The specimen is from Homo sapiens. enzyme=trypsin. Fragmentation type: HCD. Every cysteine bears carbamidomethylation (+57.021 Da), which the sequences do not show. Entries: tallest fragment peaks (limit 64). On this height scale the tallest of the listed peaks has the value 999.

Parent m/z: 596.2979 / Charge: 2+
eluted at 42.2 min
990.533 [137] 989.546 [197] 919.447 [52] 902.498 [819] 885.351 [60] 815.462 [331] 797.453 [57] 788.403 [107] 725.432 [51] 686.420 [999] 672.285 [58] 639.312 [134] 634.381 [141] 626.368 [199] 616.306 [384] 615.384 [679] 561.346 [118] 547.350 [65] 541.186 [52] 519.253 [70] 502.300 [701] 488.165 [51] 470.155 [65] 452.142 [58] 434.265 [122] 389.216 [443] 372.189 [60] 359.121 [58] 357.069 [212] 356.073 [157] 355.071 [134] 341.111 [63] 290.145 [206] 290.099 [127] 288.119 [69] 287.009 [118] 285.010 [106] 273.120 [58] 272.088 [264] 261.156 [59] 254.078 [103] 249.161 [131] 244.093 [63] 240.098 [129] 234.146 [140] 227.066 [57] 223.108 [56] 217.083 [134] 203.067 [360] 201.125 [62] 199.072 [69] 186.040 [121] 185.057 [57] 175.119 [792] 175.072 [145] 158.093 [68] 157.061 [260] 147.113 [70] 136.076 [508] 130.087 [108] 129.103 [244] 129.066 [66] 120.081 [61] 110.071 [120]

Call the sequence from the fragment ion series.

Precursor at m/z 596.2979 and 2+, hence neutral mass 1190.581 Da.

From the C-terminus, the y series, with water plus one proton (19.018) as its origin:
y1 175.119: +156.101 = R
y2 290.145: +115.026 = D
y3 389.216: +99.071 = V
y4 502.300: +113.084 = L/I
y5 615.384: +113.084 = L/I
y6 686.420: +71.036 = A
y7 815.462: +129.042 = E
y8 902.498: +87.036 = S
Difference between MH+ and the last y ion: 289.09 = a gap that fits C(+57.02) + E (order open)

b series | from N-terminus | start H+ (1.007):
b2 203.067: +202.060 = a gap that fits A + M, or D + S (order open)
b3 290.099: +87.032 = S

These steps get as far as (202.060 Da)SSEALLVDR, leaving the gaps open. Leu and Ile weigh the same, so both are written L.

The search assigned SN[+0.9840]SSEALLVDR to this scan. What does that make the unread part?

- SN[+0.9840]: calculated 202.059, observed 202.060
The whole peptide comes to 1190.578 Da, against 1190.581 measured.

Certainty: 99%
Peak identities: 175.119 [y1]; 290.145 [y2]; 389.216 [y3]; 502.300 [y4]; 615.384 [y5]; 686.420 [y6]; 815.462 [y7]; 902.498 [y8]; 203.067 [b2]; 290.099 [b3]; 158.093 [y1-NH3]; 273.120 [y2-NH3]; 372.189 [y3-NH3]; 797.453 [y7-H2O]; 185.057 [b2-H2O]; 186.040 [b2-NH3]; 272.088 [b3-H2O]; 359.121 [b4-H2O]; 488.165 [b5-H2O]; 672.285 [b7-H2O]; 175.072 [a2]; 199.072 [int SE-H2O]; 217.083 [int SE]; 288.119 [int SEA]